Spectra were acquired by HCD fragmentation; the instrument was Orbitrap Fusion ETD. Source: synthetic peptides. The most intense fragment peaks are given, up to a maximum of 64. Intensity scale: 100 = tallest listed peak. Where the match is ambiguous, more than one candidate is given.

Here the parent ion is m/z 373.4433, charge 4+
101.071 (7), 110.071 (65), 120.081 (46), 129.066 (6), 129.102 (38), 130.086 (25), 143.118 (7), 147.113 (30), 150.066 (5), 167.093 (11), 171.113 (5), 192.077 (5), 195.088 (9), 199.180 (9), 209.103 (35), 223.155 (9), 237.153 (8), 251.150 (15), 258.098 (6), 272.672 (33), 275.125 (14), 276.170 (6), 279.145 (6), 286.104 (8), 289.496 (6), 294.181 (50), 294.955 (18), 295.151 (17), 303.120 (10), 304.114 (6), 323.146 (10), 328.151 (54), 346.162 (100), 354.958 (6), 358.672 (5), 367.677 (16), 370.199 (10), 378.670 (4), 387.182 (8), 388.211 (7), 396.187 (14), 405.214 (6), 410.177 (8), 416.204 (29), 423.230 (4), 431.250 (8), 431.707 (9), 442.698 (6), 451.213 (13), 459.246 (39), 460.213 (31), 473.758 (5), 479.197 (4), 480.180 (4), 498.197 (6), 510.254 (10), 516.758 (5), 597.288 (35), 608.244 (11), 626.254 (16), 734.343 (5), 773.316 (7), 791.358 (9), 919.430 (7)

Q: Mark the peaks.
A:
m/z 147.113: y1 +K
m/z 294.181: y2 +F
m/z 510.254: y4 +SE
m/z 597.288: y5 +S
m/z 734.343: y6 +H
m/z 367.677: y6^2+
m/z 396.187: y7^2+ +G
m/z 431.707: y8^2+ +A
m/z 919.430: y9 +G
m/z 460.213: y9^2+
m/z 516.758: y10^2+ +I
m/z 209.103: b2 +AH
m/z 346.162: b3 +H
m/z 459.246: b4 +L
m/z 129.102: y1-H2O
m/z 130.086: y1-NH3
m/z 276.170: y2-H2O
m/z 405.214: y3-H2O
m/z 358.672: y6-H2O^2+
m/z 387.182: y7-H2O^2+
m/z 451.213: y9-H2O^2+
m/z 328.151: b3-H2O
m/z 431.250: a4
m/z 101.071: int GA-CO
m/z 129.066: int GA
m/z 143.118: int IG-CO
m/z 167.093: int GH-CO
m/z 171.113: int IG
m/z 195.088: int GH
m/z 223.155: int HL-CO
m/z 251.150: int HL
m/z 275.125: int HH
m/z 286.104: int SSE-H2O
m/z 304.114: int SSE
m/z 323.146: int GAGH
m/z 388.211: int HHL
m/z 110.071: imm. H
m/z 120.081: imm. F

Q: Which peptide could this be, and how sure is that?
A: AHHLIGAGHSSEFK
Assignment confidence: 99%

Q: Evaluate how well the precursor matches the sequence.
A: The deviation from the calculated m/z of 373.4429 is +1.0 ppm.